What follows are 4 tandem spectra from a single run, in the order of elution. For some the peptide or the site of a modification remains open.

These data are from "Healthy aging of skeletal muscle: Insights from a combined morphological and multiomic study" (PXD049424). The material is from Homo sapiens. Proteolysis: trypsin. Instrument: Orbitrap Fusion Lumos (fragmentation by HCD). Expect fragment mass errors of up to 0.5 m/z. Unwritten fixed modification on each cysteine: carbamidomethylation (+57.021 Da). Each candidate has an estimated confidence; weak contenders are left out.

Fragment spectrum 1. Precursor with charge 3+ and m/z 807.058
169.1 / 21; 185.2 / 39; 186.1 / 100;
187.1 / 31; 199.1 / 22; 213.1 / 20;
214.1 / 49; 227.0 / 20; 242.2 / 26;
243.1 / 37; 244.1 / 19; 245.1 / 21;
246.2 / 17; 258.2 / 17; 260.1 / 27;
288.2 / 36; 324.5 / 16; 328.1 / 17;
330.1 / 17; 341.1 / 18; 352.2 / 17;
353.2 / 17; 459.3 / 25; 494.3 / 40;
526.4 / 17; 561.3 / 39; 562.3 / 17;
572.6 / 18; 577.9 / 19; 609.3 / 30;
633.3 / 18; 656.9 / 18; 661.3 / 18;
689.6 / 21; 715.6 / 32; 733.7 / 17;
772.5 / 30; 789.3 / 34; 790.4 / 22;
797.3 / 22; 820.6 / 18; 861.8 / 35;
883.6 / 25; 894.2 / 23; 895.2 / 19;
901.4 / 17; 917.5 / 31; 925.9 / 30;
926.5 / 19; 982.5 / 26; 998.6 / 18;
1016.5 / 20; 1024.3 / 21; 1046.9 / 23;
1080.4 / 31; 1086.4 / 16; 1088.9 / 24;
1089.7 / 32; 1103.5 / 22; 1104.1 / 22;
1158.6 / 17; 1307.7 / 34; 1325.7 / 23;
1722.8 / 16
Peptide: NVNQIQSDNVYKDEYN[Deamidated]SFLK
Probability: 90%
Also possible: none
Elemental formula: C106H159N27O38
Peak labels:
169.1 / 21 = unknown; 185.2 / 39 = unknown; 186.1 / 100 = a2;
187.1 / 31 = unknown; 199.1 / 22 = unknown; 213.1 / 20 = unknown;
214.1 / 49 = b2; 227.0 / 20 = unknown; 242.2 / 26 = y2-H2O;
243.1 / 37 = unknown; 244.1 / 19 = unknown; 245.1 / 21 = unknown;
246.2 / 17 = unknown; 258.2 / 17 = unknown; 260.1 / 27 = y2;
288.2 / 36 = unknown; 324.5 / 16 = unknown; 328.1 / 17 = b3;
330.1 / 17 = unknown; 341.1 / 18 = unknown; 352.2 / 17 = unknown;
353.2 / 17 = unknown; 459.3 / 25 = unknown; 494.3 / 40 = y4;
526.4 / 17 = unknown; 561.3 / 39 = unknown; 562.3 / 17 = unknown;
572.6 / 18 = unknown; 577.9 / 19 = unknown; 609.3 / 30 = y5;
633.3 / 18 = unknown; 656.9 / 18 = unknown; 661.3 / 18 = unknown;
689.6 / 21 = unknown; 715.6 / 32 = unknown; 733.7 / 17 = unknown;
772.5 / 30 = y6; 789.3 / 34 = unknown; 790.4 / 22 = unknown;
797.3 / 22 = unknown; 820.6 / 18 = unknown; 861.8 / 35 = y14²⁺;
883.6 / 25 = unknown; 894.2 / 23 = unknown; 895.2 / 19 = unknown;
901.4 / 17 = y7; 917.5 / 31 = unknown; 925.9 / 30 = y15²⁺;
926.5 / 19 = unknown; 982.5 / 26 = y16²⁺; 998.6 / 18 = unknown;
1016.5 / 20 = y8; 1024.3 / 21 = unknown; 1046.9 / 23 = y17²⁺;
1080.4 / 31 = b18²⁺; 1086.4 / 16 = unknown; 1088.9 / 24 = unknown;
1089.7 / 32 = unknown; 1103.5 / 22 = y18²⁺; 1104.1 / 22 = unknown;
1158.6 / 17 = unknown; 1307.7 / 34 = y10; 1325.7 / 23 = unknown;
1722.8 / 16 = y14

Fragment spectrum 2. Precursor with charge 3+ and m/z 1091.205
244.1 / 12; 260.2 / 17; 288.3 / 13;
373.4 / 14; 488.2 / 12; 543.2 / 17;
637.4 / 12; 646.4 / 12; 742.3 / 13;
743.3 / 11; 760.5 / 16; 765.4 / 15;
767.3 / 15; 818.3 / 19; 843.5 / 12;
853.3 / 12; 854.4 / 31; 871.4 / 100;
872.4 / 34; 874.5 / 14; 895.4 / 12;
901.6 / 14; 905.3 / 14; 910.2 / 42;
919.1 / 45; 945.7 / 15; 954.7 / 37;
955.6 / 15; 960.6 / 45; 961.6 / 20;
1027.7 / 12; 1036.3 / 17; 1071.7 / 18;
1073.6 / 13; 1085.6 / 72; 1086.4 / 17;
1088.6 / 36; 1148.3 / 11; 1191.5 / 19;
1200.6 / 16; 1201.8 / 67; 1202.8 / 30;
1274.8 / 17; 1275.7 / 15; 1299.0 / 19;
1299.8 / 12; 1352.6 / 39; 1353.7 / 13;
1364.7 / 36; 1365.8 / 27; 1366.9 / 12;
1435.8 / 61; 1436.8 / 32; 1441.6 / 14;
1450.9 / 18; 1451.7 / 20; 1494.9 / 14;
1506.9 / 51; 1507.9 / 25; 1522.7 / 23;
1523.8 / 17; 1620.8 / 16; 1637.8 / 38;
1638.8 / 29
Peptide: QREEQAEPD[Dehydrated]GTEVADKAAYLQSLNSADLLK
Probability: 30%
Also possible: QREEQAEPDGTEVAD[Dehydrated]KAAYLQSLNSADLLK, 25%; QREEQAEPDGT[Dehydrated]EVADKAAYLQSLNSADLLK, 20%; QREEQAEPDGTE[Dehydrated]VADKAAYLQSLNSADLLK, 10%; other, 15%
Peak labels, taking the likeliest candidate:
244.1 / 12 = unknown; 260.2 / 17 = y2; 288.3 / 13 = unknown;
373.4 / 14 = y3; 488.2 / 12 = y4; 543.2 / 17 = b4;
637.4 / 12 = unknown; 646.4 / 12 = y6; 742.3 / 13 = b6;
743.3 / 11 = unknown; 760.5 / 16 = y7; 765.4 / 15 = unknown;
767.3 / 15 = unknown; 818.3 / 19 = y15²⁺; 843.5 / 12 = a7;
853.3 / 12 = b7-H2O; 854.4 / 31 = b7-NH3; 871.4 / 100 = b7;
872.4 / 34 = b7 M+1; 874.5 / 14 = b16-H2O²⁺; 895.4 / 12 = unknown;
901.6 / 14 = unknown; 905.3 / 14 = b25³⁺; 910.2 / 42 = b17-H2O²⁺ or y26³⁺;
919.1 / 45 = b17²⁺; 945.7 / 15 = unknown; 954.7 / 37 = b18²⁺;
955.6 / 15 = unknown; 960.6 / 45 = y9; 961.6 / 20 = y9 M+1;
1027.7 / 12 = unknown; 1036.3 / 17 = b19²⁺; 1071.7 / 18 = unknown;
1073.6 / 13 = unknown; 1085.6 / 72 = unknown; 1086.4 / 17 = unknown;
1088.6 / 36 = y10; 1148.3 / 11 = unknown; 1191.5 / 19 = unknown;
1200.6 / 16 = unknown; 1201.8 / 67 = y11; 1202.8 / 30 = y11 M+1;
1274.8 / 17 = unknown; 1275.7 / 15 = unknown; 1299.0 / 19 = unknown;
1299.8 / 12 = unknown; 1352.6 / 39 = b12; 1353.7 / 13 = b12 M+1;
1364.7 / 36 = y12; 1365.8 / 27 = y12 M+1; 1366.9 / 12 = unknown;
1435.8 / 61 = y13; 1436.8 / 32 = y13 M+1; 1441.6 / 14 = unknown;
1450.9 / 18 = unknown; 1451.7 / 20 = b13; 1494.9 / 14 = unknown;
1506.9 / 51 = y14; 1507.9 / 25 = y14 M+1; 1522.7 / 23 = b14;
1523.8 / 17 = b14 M+1; 1620.8 / 16 = unknown; 1637.8 / 38 = b15;
1638.8 / 29 = b15 M+1

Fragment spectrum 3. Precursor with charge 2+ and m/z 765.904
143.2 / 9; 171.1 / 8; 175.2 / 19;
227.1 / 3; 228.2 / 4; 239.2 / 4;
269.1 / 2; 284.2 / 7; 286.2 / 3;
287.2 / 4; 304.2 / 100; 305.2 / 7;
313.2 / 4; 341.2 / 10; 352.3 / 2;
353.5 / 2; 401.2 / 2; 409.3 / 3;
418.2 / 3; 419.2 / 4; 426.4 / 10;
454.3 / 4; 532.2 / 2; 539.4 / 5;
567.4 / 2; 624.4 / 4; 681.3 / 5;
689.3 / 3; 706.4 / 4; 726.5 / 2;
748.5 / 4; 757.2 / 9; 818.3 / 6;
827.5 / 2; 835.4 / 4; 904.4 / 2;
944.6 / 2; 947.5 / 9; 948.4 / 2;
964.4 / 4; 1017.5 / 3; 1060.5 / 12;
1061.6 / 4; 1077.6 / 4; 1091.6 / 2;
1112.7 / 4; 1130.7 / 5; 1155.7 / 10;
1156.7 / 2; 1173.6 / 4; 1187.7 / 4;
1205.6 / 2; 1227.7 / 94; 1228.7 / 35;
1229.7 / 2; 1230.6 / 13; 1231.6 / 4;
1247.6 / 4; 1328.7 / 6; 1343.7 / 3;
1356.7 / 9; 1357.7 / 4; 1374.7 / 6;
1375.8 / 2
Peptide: GLLGLLEEMRDER
Probability: 99%
Also possible: none
Elemental formula: C64H111N19O22S
Peak labels:
143.2 / 9 = a2; 171.1 / 8 = b2; 175.2 / 19 = y1;
227.1 / 3 = unknown; 228.2 / 4 = unknown; 239.2 / 4 = unknown;
269.1 / 2 = unknown; 284.2 / 7 = b3; 286.2 / 3 = y2-H2O;
287.2 / 4 = y2-NH3; 304.2 / 100 = y2; 305.2 / 7 = unknown;
313.2 / 4 = a4; 341.2 / 10 = b4; 352.3 / 2 = unknown;
353.5 / 2 = unknown; 401.2 / 2 = y3-H2O; 409.3 / 3 = unknown;
418.2 / 3 = y6²⁺; 419.2 / 4 = y3; 426.4 / 10 = a5;
454.3 / 4 = b5; 532.2 / 2 = unknown; 539.4 / 5 = unknown;
567.4 / 2 = b6; 624.4 / 4 = y10²⁺; 681.3 / 5 = unknown;
689.3 / 3 = y5-NH3; 706.4 / 4 = y5; 726.5 / 2 = unknown;
748.5 / 4 = unknown; 757.2 / 9 = precursor-H2O²⁺; 818.3 / 6 = y6-NH3;
827.5 / 2 = unknown; 835.4 / 4 = y6; 904.4 / 2 = unknown;
944.6 / 2 = unknown; 947.5 / 9 = y7-NH3; 948.4 / 2 = y7-NH3 M+1;
964.4 / 4 = y7; 1017.5 / 3 = unknown; 1060.5 / 12 = y8-NH3;
1061.6 / 4 = y8-NH3 M+1; 1077.6 / 4 = y8; 1091.6 / 2 = unknown;
1112.7 / 4 = b10; 1130.7 / 5 = unknown; 1155.7 / 10 = unknown;
1156.7 / 2 = unknown; 1173.6 / 4 = y9-NH3; 1187.7 / 4 = unknown;
1205.6 / 2 = unknown; 1227.7 / 94 = b11; 1228.7 / 35 = b11 M+1;
1229.7 / 2 = unknown; 1230.6 / 13 = y10-NH3; 1231.6 / 4 = y10-NH3 M+1;
1247.6 / 4 = y10; 1328.7 / 6 = a12; 1343.7 / 3 = y11-NH3;
1356.7 / 9 = b12; 1357.7 / 4 = b12 M+1; 1374.7 / 6 = unknown;
1375.8 / 2 = unknown

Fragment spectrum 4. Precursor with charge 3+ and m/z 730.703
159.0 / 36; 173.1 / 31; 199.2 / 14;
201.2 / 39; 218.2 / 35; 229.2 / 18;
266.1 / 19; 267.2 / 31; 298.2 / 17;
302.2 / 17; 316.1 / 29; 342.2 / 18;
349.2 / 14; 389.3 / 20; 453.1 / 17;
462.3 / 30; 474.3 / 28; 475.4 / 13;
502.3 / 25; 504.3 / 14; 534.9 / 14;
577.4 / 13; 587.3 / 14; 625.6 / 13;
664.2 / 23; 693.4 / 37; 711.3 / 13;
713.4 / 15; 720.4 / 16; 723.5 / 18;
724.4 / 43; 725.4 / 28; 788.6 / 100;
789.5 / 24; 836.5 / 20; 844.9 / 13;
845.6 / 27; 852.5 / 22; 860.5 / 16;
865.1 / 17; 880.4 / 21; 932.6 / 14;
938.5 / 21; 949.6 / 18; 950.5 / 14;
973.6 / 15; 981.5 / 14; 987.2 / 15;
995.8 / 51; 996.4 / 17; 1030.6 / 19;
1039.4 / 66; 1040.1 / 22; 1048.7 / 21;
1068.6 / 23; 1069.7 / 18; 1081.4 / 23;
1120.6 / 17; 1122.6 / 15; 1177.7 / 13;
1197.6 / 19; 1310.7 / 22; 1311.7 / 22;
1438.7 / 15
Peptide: LSDWIHQLESEKFDLMAK
Probability: 99%
Also possible: none
Elemental formula: C99H152N24O30S
Peak labels:
159.0 / 36 = imm(W); 173.1 / 31 = a2; 199.2 / 14 = unknown;
201.2 / 39 = b2; 218.2 / 35 = y2; 229.2 / 18 = unknown;
266.1 / 19 = unknown; 267.2 / 31 = unknown; 298.2 / 17 = b3-H2O;
302.2 / 17 = unknown; 316.1 / 29 = b3; 342.2 / 18 = unknown;
349.2 / 14 = y3; 389.3 / 20 = unknown; 453.1 / 17 = unknown;
462.3 / 30 = y4; 474.3 / 28 = unknown; 475.4 / 13 = unknown;
502.3 / 25 = b4; 504.3 / 14 = unknown; 534.9 / 14 = y9²⁺;
577.4 / 13 = y5; 587.3 / 14 = a5; 625.6 / 13 = unknown;
664.2 / 23 = y16³⁺; 693.4 / 37 = y17³⁺; 711.3 / 13 = unknown;
713.4 / 15 = unknown; 720.4 / 16 = unknown; 723.5 / 18 = unknown;
724.4 / 43 = y6; 725.4 / 28 = unknown; 788.6 / 100 = y13²⁺;
789.5 / 24 = unknown; 836.5 / 20 = unknown; 844.9 / 13 = y14²⁺;
845.6 / 27 = unknown; 852.5 / 22 = y7; 860.5 / 16 = unknown;
865.1 / 17 = b14²⁺; 880.4 / 21 = b7; 932.6 / 14 = unknown;
938.5 / 21 = unknown; 949.6 / 18 = unknown; 950.5 / 14 = unknown;
973.6 / 15 = unknown; 981.5 / 14 = y8; 987.2 / 15 = b16²⁺;
995.8 / 51 = y16²⁺; 996.4 / 17 = unknown; 1030.6 / 19 = unknown;
1039.4 / 66 = y17²⁺; 1040.1 / 22 = unknown; 1048.7 / 21 = unknown;
1068.6 / 23 = y9; 1069.7 / 18 = y9 M+1; 1081.4 / 23 = unknown;
1120.6 / 17 = unknown; 1122.6 / 15 = b9; 1177.7 / 13 = unknown;
1197.6 / 19 = y10; 1310.7 / 22 = y11; 1311.7 / 22 = y11 M+1;
1438.7 / 15 = y12